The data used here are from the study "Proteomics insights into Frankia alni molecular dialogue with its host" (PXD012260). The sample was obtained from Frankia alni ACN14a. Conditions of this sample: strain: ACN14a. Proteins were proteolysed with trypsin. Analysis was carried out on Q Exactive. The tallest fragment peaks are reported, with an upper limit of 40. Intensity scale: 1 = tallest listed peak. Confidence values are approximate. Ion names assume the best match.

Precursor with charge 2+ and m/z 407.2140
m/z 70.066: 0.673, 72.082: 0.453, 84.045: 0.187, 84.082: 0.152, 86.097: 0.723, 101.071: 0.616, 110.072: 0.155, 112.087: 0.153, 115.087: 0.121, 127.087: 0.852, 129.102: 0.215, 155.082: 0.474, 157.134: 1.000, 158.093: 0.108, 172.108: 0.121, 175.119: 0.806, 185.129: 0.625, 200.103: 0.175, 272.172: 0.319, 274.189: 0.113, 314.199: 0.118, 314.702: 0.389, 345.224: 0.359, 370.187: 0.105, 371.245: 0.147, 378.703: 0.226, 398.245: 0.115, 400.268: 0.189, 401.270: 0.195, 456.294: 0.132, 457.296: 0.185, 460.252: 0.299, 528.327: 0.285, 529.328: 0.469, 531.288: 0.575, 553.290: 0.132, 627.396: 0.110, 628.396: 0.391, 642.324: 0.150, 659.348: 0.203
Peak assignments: 175.12 is y1 | 274.19 is y2 | 345.22 is y3 | 460.25 is y4 | 531.29 is y5 | 659.35 is y6 | 378.70 is y7++ | 155.08 is b2 | 158.09 is y1-NH3 | 642.32 is y6-NH3 | 370.19 is y7-NH3++ | 127.09 is a2 | 172.11 is internal QA-CO | 200.10 is internal QA | 70.07 is imm P | 72.08 is imm V | 84.05 is imm Q-NH3 | 101.07 is imm Q | 112.09 is imm R-NH3
Call: GPQADAVR, 0.99
Modified residues: none | Theoretical neutral mass: 812.4141 Da | Precursor error: -0.8 ppm | Share of listed intensity explained: 52% | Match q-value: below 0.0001 | Precursor neutral mass: 812.413 Da